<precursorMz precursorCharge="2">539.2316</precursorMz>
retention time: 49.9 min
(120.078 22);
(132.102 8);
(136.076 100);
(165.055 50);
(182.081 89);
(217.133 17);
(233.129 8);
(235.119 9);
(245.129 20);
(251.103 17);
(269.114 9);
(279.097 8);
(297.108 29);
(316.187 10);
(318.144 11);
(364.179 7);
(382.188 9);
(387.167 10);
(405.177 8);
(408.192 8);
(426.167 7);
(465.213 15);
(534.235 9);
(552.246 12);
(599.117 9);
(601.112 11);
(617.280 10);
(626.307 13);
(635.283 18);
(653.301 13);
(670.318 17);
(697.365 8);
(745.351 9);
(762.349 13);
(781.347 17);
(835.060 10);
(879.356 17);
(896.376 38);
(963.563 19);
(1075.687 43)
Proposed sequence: FPYGSTQDY - 80%; alternatively PFYGSTQDY - 15%
Two adjacent residues could be the other way round.
Observed mass: 1076.449 Da
Fragment matches for the leading candidate: imm Y (136.076), y1 (182.081), a2 (217.133), b2 (245.129), y2-H2O (279.097), y2 (297.108), int. PYG (318.144), int. PYGS (405.177), b3 (408.192), b4 (465.213), b5-H2O (534.235), b5 (552.246), b6-H2O (635.283), b7 (781.347), b8-NH3 (879.356), b8 (896.376)

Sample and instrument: In terms of species, the sample is from Homo sapiens. Conditions of this sample: strain: C1R.B*35:01; material: B-lymphoblastoid cells; genotype: transfected with HLA-B*35:01; treatment: uninfected; extract: HLA class I peptides immunopurified with W6/32 antibody; fraction: pool 4. No protease was added before measurement. The data come from Q Exactive.